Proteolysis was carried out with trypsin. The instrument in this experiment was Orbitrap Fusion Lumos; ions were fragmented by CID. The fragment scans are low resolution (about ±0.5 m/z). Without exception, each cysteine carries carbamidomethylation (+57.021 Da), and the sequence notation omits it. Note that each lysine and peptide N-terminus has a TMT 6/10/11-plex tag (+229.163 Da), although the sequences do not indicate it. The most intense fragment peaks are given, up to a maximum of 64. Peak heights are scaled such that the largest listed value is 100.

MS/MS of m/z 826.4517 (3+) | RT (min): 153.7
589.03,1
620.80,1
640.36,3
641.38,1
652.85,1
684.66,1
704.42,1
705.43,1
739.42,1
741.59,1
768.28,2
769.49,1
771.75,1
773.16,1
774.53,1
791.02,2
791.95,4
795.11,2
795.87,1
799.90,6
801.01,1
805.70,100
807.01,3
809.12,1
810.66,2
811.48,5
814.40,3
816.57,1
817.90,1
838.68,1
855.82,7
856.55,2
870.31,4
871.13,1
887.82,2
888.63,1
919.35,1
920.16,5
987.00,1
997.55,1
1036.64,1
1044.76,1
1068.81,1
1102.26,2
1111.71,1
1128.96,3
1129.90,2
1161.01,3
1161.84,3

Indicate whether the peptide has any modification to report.
Yes. Mods: oxidation on M3.

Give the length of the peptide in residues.
It contains 17 residues.

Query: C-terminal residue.
Arginine, symbol R.

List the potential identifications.
LYM[+15.9949]DKNQLEEVPSALPR (confidence 95%)

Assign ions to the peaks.
m/z 805.70: b9++
m/z 855.82: y13++
m/z 870.31: b10++
m/z 640.36: y6
m/z 641.38: y6 M+1

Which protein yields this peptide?
Prolargin (Prelp, Q9EQP5), residues 150 to 166.

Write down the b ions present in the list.
b9 and b10.

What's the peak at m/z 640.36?
The peak at m/z 640.36 is assigned to y6, which represents the last 6 residues (PSALPR), charge 1+.

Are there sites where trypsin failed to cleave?
1 missed: after K5.